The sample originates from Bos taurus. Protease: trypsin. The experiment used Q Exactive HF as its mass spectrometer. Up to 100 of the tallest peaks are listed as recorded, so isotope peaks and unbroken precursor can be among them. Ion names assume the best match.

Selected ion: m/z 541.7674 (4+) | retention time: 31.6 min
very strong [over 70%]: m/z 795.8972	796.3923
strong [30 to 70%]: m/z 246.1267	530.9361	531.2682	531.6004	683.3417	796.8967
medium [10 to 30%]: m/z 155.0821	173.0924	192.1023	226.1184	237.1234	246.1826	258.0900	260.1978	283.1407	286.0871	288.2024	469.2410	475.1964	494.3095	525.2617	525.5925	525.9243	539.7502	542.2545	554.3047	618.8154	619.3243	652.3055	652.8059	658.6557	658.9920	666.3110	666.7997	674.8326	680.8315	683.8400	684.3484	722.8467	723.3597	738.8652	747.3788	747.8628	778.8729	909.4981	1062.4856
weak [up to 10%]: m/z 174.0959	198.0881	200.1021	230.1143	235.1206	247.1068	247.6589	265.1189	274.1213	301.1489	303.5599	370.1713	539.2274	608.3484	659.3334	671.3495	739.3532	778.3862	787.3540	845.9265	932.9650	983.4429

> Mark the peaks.
y2 +LK = 260.1978, y4 +PH = 494.3095, y4²⁺ = 247.6589, y5 +N = 608.3484, y9²⁺ = 554.3047, y10²⁺ +E = 618.8154, y11²⁺ +E = 683.3417, y12²⁺ +Q = 747.3788, y13²⁺ +P = 795.8972, y13³⁺ = 530.9361, b2 +AT = 173.0924, b3 +Q = 301.1489, b4 +C(+71.04) = 475.1964, y11-NH3²⁺ = 674.8326, y12-NH3²⁺ = 738.8652, b2-H2O = 155.0821, b3-H2O = 283.1407, int. PQ = 226.1184, int. TQ = 230.1143, int. PH = 235.1206, int. C(+71.04)V-CO = 246.1267, int. C(+71.04)V = 274.1213, b2 M+1 = 174.0959, y13³⁺ M+1 = 531.2682, y13³⁺ M+2 = 531.6004, y11²⁺ M+1 = 683.8400, y13²⁺ M+1 = 796.3923, y13²⁺ M+2 = 796.8967

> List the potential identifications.
ATQC(+71.04)VPQEEIRDDNPHLK [0.99]